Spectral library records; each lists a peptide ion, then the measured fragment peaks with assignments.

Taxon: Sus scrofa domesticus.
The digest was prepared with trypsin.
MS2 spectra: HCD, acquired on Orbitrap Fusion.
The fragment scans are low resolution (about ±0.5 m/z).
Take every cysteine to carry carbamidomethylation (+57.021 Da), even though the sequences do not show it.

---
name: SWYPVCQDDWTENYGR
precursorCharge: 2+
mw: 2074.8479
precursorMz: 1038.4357
peaks:
- {MZ: 129.08, abundance: 4}
- {MZ: 130.06, abundance: 10}
- {MZ: 132.18, abundance: 9}
- {MZ: 133.11, abundance: 5}
- {MZ: 136.07, abundance: 54, label: "imm. Y"}
- {MZ: 159.08, abundance: 8, label: "imm. W"}
- {MZ: 169.09, abundance: 45}
- {MZ: 175.15, abundance: 8, label: "y1"}
- {MZ: 187.12, abundance: 18}
- {MZ: 197.20, abundance: 14}
- {MZ: 198.28, abundance: 5}
- {MZ: 202.18, abundance: 4}
- {MZ: 229.25, abundance: 5}
- {MZ: 232.17, abundance: 10, label: "y2"}
- {MZ: 233.32, abundance: 7}
- {MZ: 244.14, abundance: 4}
- {MZ: 246.18, abundance: 54, label: "a2"}
- {MZ: 247.31, abundance: 7}
- {MZ: 258.19, abundance: 6}
- {MZ: 260.36, abundance: 5}
- {MZ: 261.23, abundance: 8}
- {MZ: 273.50, abundance: 7}
- {MZ: 274.13, abundance: 100, label: "b2"}
- {MZ: 275.12, abundance: 19}
- {MZ: 276.15, abundance: 7}
- {MZ: 289.13, abundance: 5}
- {MZ: 320.23, abundance: 5}
- {MZ: 321.18, abundance: 4}
- {MZ: 347.77, abundance: 4}
- {MZ: 357.37, abundance: 22}
- {MZ: 358.31, abundance: 4}
- {MZ: 360.30, abundance: 7}
- {MZ: 395.31, abundance: 17, label: "y3"}
- {MZ: 437.41, abundance: 16, label: "b3"}
- {MZ: 448.42, abundance: 5}
- {MZ: 457.10, abundance: 5}
- {MZ: 475.28, abundance: 4}
- {MZ: 491.32, abundance: 7}
- {MZ: 509.40, abundance: 20, label: "y4"}
- {MZ: 510.36, abundance: 9, label: "y4 iso1"}
- {MZ: 514.78, abundance: 4}
- {MZ: 519.36, abundance: 11}
- {MZ: 520.17, abundance: 4}
- {MZ: 552.32, abundance: 5}
- {MZ: 561.20, abundance: 5}
- {MZ: 574.91, abundance: 4}
- {MZ: 586.63, abundance: 4}
- {MZ: 596.48, abundance: 4}
- {MZ: 600.48, abundance: 8}
- {MZ: 638.52, abundance: 13, label: "y5"}
- {MZ: 639.43, abundance: 8}
- {MZ: 649.49, abundance: 4}
- {MZ: 660.75, abundance: 4}
- {MZ: 688.86, abundance: 4}
- {MZ: 715.51, abundance: 13}
- {MZ: 739.52, abundance: 25, label: "y6"}
- {MZ: 740.48, abundance: 5, label: "y6 iso1"}
- {MZ: 741.52, abundance: 5}
- {MZ: 764.07, abundance: 8}
- {MZ: 805.94, abundance: 5}
- {MZ: 812.16, abundance: 6}
- {MZ: 820.75, abundance: 22, label: "y13(2+)"}
- {MZ: 821.50, abundance: 7}
- {MZ: 880.61, abundance: 4}
- {MZ: 889.94, abundance: 4}
- {MZ: 891.91, abundance: 5}
- {MZ: 893.28, abundance: 5}
- {MZ: 902.28, abundance: 19, label: "y14(2+)"}
- {MZ: 903.09, abundance: 5}
- {MZ: 908.94, abundance: 4}
- {MZ: 910.55, abundance: 8}
- {MZ: 918.74, abundance: 5}
- {MZ: 925.71, abundance: 23, label: "y7"}
- {MZ: 926.71, abundance: 16, label: "y7 iso1"}
- {MZ: 927.75, abundance: 8}
- {MZ: 1004.87, abundance: 4}
- {MZ: 1040.77, abundance: 31, label: "y8"}
- {MZ: 1041.74, abundance: 8, label: "y8 iso1"}
- {MZ: 1155.67, abundance: 12, label: "y9"}
- {MZ: 1156.71, abundance: 12}
- {MZ: 1157.79, abundance: 5}
- {MZ: 1184.27, abundance: 3}
- {MZ: 1266.82, abundance: 4, label: "y10-17"}
- {MZ: 1267.87, abundance: 4, label: "y10-17 iso1"}
- {MZ: 1283.75, abundance: 17, label: "y10"}
- {MZ: 1284.94, abundance: 9, label: "y10 iso1"}
- {MZ: 1285.86, abundance: 5}
- {MZ: 1295.33, abundance: 5}
- {MZ: 1296.07, abundance: 4}
- {MZ: 1296.84, abundance: 3}
- {MZ: 1322.04, abundance: 6}
- {MZ: 1426.93, abundance: 4}
- {MZ: 1443.90, abundance: 27, label: "y11"}
- {MZ: 1444.94, abundance: 20, label: "y11 iso1"}
- {MZ: 1446.02, abundance: 10}
- {MZ: 1542.65, abundance: 9, label: "y12"}
- {MZ: 1543.98, abundance: 4}
- {MZ: 1640.12, abundance: 12, label: "y13"}
- {MZ: 1641.10, abundance: 16}
- {MZ: 1642.16, abundance: 5}
Confidence: high

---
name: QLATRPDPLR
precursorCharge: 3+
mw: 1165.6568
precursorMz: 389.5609
peaks:
- {MZ: 127.00, abundance: 2}
- {MZ: 129.01, abundance: 21}
- {MZ: 130.06, abundance: 8}
- {MZ: 136.05, abundance: 4}
- {MZ: 140.97, abundance: 8}
- {MZ: 145.06, abundance: 4}
- {MZ: 147.06, abundance: 3}
- {MZ: 152.09, abundance: 3}
- {MZ: 154.99, abundance: 4}
- {MZ: 156.08, abundance: 4}
- {MZ: 157.06, abundance: 7}
- {MZ: 158.12, abundance: 11, label: "y1-17"}
- {MZ: 169.06, abundance: 7}
- {MZ: 173.13, abundance: 7}
- {MZ: 175.06, abundance: 62, label: "y1"}
- {MZ: 176.09, abundance: 5}
- {MZ: 181.02, abundance: 5}
- {MZ: 183.03, abundance: 13}
- {MZ: 184.20, abundance: 2}
- {MZ: 185.14, abundance: 3}
- {MZ: 187.18, abundance: 3}
- {MZ: 195.15, abundance: 2}
- {MZ: 196.12, abundance: 58}
- {MZ: 197.08, abundance: 47}
- {MZ: 198.14, abundance: 8}
- {MZ: 199.15, abundance: 2}
- {MZ: 201.05, abundance: 3}
- {MZ: 211.11, abundance: 6}
- {MZ: 213.07, abundance: 5}
- {MZ: 214.14, abundance: 7}
- {MZ: 223.22, abundance: 4}
- {MZ: 224.12, abundance: 10, label: "b2-18"}
- {MZ: 225.08, abundance: 8}
- {MZ: 228.18, abundance: 3}
- {MZ: 240.18, abundance: 2}
- {MZ: 241.15, abundance: 13}
- {MZ: 242.21, abundance: 3}
- {MZ: 253.10, abundance: 3}
- {MZ: 254.19, abundance: 2}
- {MZ: 255.13, abundance: 2}
- {MZ: 258.14, abundance: 3}
- {MZ: 262.29, abundance: 2}
- {MZ: 268.24, abundance: 2}
- {MZ: 271.23, abundance: 6}
- {MZ: 276.42, abundance: 2}
- {MZ: 288.23, abundance: 3, label: "y2"}
- {MZ: 295.07, abundance: 3}
- {MZ: 296.06, abundance: 3}
- {MZ: 298.16, abundance: 4}
- {MZ: 299.22, abundance: 5}
- {MZ: 301.24, abundance: 3}
- {MZ: 312.15, abundance: 4}
- {MZ: 315.27, abundance: 3}
- {MZ: 325.26, abundance: 4}
- {MZ: 329.26, abundance: 12}
- {MZ: 339.21, abundance: 3}
- {MZ: 346.97, abundance: 3}
- {MZ: 352.15, abundance: 4}
- {MZ: 355.05, abundance: 4}
- {MZ: 364.12, abundance: 3}
- {MZ: 367.32, abundance: 7}
- {MZ: 368.32, abundance: 16, label: "y3-17 or y6-18(2+)"}
- {MZ: 369.20, abundance: 8}
- {MZ: 377.28, abundance: 6}
- {MZ: 378.29, abundance: 3}
- {MZ: 382.76, abundance: 16, label: "b7-18(2+)"}
- {MZ: 383.81, abundance: 9}
- {MZ: 385.27, abundance: 100, label: "y3"}
- {MZ: 386.22, abundance: 28, label: "y3 iso1"}
- {MZ: 387.19, abundance: 3}
- {MZ: 396.34, abundance: 2}
- {MZ: 397.26, abundance: 2}
- {MZ: 398.31, abundance: 3}
- {MZ: 410.37, abundance: 2}
- {MZ: 426.30, abundance: 2}
- {MZ: 427.85, abundance: 12, label: "y7(2+)"}
- {MZ: 443.35, abundance: 3}
- {MZ: 454.42, abundance: 3}
- {MZ: 463.44, abundance: 28, label: "y8(2+)"}
- {MZ: 464.28, abundance: 2}
- {MZ: 469.28, abundance: 11}
- {MZ: 470.24, abundance: 18}
- {MZ: 471.21, abundance: 5}
- {MZ: 497.07, abundance: 4}
- {MZ: 500.37, abundance: 3, label: "y4"}
- {MZ: 520.10, abundance: 4}
- {MZ: 523.30, abundance: 2}
- {MZ: 535.34, abundance: 3}
- {MZ: 541.31, abundance: 53}
- {MZ: 542.34, abundance: 15}
- {MZ: 582.41, abundance: 3}
- {MZ: 597.38, abundance: 14, label: "y5"}
- {MZ: 598.40, abundance: 6, label: "y5 iso1"}
- {MZ: 638.40, abundance: 3}
- {MZ: 654.38, abundance: 8}
- {MZ: 655.44, abundance: 3}
- {MZ: 723.43, abundance: 7}
- {MZ: 724.42, abundance: 4}
- {MZ: 751.44, abundance: 3}
- {MZ: 765.42, abundance: 4}
Confidence: high